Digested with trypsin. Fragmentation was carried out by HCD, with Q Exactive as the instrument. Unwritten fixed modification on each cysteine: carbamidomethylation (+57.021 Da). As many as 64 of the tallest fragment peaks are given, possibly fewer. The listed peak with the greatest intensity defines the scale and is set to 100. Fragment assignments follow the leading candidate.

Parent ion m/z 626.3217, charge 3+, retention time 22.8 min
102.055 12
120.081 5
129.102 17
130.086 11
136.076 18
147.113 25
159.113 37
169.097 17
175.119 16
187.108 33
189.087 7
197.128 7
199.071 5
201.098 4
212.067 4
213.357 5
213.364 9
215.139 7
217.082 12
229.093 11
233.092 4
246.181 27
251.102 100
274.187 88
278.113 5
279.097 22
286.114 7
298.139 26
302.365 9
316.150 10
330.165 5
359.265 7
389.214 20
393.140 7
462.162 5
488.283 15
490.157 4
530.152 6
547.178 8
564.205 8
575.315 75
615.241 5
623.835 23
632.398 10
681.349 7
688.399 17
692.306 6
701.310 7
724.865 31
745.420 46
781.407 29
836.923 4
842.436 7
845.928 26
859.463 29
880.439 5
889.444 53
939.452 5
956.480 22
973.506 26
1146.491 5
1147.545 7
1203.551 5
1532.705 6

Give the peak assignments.
147.113 = y1+, 246.181 = y2+, 359.265 = y3+, 632.398 = y6+, 623.835 = y11++, 681.349 = y12++, 724.865 = y13++, 781.407 = y14++, 845.928 = y15++, 889.444 = y16++, 187.108 = b2+, 316.150 = b3+, 129.102 = y1-H2O+, 130.086 = y1-NH3+, 836.923 = y15-H2O++, 880.439 = y16-H2O++, 169.097 = b2-H2O+, 298.139 = b3-H2O+, 159.113 = a2+, 330.165 = internal-SEL, 102.055 = immonium E

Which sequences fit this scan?
VSELSDERVDDATTIVK (secure)

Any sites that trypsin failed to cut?
No cut occurred after R8, so the count is 1.